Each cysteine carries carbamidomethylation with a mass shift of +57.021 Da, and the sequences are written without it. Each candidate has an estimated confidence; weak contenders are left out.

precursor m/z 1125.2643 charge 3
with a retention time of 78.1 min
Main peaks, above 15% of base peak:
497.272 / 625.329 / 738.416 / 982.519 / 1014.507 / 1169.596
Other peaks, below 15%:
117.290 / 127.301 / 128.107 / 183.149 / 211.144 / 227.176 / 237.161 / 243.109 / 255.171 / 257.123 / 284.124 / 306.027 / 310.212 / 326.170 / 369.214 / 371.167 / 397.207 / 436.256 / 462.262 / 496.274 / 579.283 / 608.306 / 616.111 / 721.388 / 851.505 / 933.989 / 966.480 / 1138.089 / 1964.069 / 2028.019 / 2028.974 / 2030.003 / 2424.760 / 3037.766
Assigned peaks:
462.262: y4+
2028.019: y17+
1014.507: y17++
255.171: b2+ +[Acetyl]-LV
369.214: b3+ +N
497.272: b4+ +Q
625.329: b5+ +Q
738.416: b6+ +L
851.505: b7+ +L
237.161: b2-H2O+
608.306: b5-NH3+
721.388: b6-NH3+
128.107: a1+
227.176: a2+
183.149: internal-PL-CO
211.144: internal-PL
243.109: internal-NQ
257.123: internal-QQ
284.124: internal-ADP
310.212: internal-PLV
326.170: internal-DPL
371.167: internal-NQQ
397.207: internal-LADP
436.256: internal-PPQL
Proposed sequence: [Acetyl]-LVNQQLLADPLVPPQLTIKDFYM[Oxidation]TDSISR (40%); something else (60%)
Observed mass: 3372.771 Da

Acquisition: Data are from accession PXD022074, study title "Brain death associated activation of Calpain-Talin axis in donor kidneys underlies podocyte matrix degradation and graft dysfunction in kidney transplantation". Origin (species): Homo sapiens. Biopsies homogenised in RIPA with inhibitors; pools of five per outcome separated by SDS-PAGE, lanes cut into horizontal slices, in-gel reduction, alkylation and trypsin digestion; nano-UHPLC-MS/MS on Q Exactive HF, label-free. Sample details: run type: fraction series; material: kidney cortex biopsy, pooled; fraction: gel slice 10. For digestion, trypsin was used. The mass spectrometer was Q Exactive HF.